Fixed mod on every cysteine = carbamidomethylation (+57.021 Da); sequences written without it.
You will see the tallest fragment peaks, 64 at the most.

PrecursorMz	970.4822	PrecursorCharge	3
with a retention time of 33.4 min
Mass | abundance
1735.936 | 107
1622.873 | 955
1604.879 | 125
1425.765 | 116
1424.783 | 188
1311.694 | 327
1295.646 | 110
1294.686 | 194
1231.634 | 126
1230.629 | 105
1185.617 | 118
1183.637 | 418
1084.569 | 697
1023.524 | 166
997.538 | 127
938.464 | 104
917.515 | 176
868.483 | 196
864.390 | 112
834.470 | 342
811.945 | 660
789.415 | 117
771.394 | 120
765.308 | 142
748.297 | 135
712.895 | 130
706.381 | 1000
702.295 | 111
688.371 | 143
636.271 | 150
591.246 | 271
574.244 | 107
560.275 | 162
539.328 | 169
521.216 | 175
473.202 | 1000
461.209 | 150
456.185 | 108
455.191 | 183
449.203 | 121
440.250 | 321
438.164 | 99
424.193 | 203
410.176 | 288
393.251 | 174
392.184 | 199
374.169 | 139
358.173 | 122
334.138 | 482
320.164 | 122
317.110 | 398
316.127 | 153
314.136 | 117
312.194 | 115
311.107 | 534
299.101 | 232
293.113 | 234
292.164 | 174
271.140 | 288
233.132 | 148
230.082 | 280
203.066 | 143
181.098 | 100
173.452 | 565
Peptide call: DSNK[+27.9949]YEVYM[+15.9949]LPTLQVSYKPTDFVK [probable]
Modifications: formylation on K4 and oxidation on M9
Monoisotopic mass: 2908.4205 Da
Precursor error: +1.5 ppm
Intensity explained: 72%
Bonds covered: 16 of 23
Protein match: Major outer membrane protein (HMPREF0397_1003, D5RCR8)
Observed mass: 2908.425 Da
Residues whose order the peaks leave open: D1-S2, Y8-M9, P11-T12, P19-D21, F22-K24
Explained peaks:
- y3 +FVK, 393.25
- y6 +PTD, 706.38
- y7 +K, 834.47
- y8 +Y, 997.54
- y9 +S, 1084.57
- y10 +V, 1183.64
- y11 +Q, 1311.69
- y12 +L, 1424.78
- y12^2, 712.90
- y14 +PT, 1622.87
- y14^2, 811.95
- y15^2 +L, 868.48
- y17^2 +YM[+15.9949], 1023.52
- b2 +DS, 203.07
- b3 +N, 317.11
- b4 +K[+27.9949], 473.20
- b5 +Y, 636.27
- b6 +E, 765.31
- y6-H2O, 688.37
- y11-NH3, 1294.69
- y14-H2O, 1604.88
- b3-H2O, 299.10
- b4-H2O, 455.19
- internal NK[+27.9949], 271.14
- internal YK, 292.16
- internal YE, 293.11
- internal YM[+15.9949], 311.11
- internal LPT, 312.19
- internal PTD, 314.14
- internal K[+27.9949]Y, 320.16
- internal SNK[+27.9949], 358.17
- internal YEV-H2O, 374.17
- internal YEV, 392.18
- internal VYM[+15.9949], 410.18
- internal YM[+15.9949]L, 424.19
- internal PTLQ, 440.25
- internal K[+27.9949]YE, 449.20
- internal PTDFV, 560.28

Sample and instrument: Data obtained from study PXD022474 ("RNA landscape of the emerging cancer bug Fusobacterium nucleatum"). The sample was obtained from Fusobacterium nucleatum subsp. nucleatum ATCC 23726. The sample: strain: ATCC 23726. The sample was digested using trypsin. Note that the data were acquired on Orbitrap Fusion with HCD fragmentation.